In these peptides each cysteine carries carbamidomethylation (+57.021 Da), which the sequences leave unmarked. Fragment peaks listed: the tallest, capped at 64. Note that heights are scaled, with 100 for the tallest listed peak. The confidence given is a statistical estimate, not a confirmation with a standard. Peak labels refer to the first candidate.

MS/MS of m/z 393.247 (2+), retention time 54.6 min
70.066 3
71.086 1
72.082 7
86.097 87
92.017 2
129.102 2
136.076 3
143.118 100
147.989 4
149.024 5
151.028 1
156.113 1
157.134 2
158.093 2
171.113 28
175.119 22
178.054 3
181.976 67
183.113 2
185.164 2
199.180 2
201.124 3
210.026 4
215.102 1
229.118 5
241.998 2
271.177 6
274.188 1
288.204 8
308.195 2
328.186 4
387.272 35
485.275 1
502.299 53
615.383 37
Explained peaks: {"Imm-V": 72.082, "Imm-L/I": 86.097, "a2+": 143.118, "y1-NH3+": 158.093, "b2+": 171.113, "y1+": 175.119, "internal LD-CO": 201.124, "internal DV": 215.102, "internal LD": 229.118, "y2-NH3+": 271.177, "y2+": 288.204, "y5++": 308.195, "internal LDV": 328.186, "y3+": 387.272, "y4-NH3+": 485.275, "y4+": 502.299, "y5+": 615.383}
Likeliest peptide: GLLDVLR
Chance of being right: 99%
Modified residues: none; Chemical formula: C35H64N10O10; Calculated mass: 784.4807 Da; Share of listed intensity explained: 79%; Bond coverage: 5 of 6; Observed mass: 784.479 Da

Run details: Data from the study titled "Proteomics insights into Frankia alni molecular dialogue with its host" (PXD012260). This one is from Frankia alni ACN14a. Conditions of this sample: strain: ACN14a. Peptides were generated by digestion with trypsin. Mass spectrometer: Q Exactive.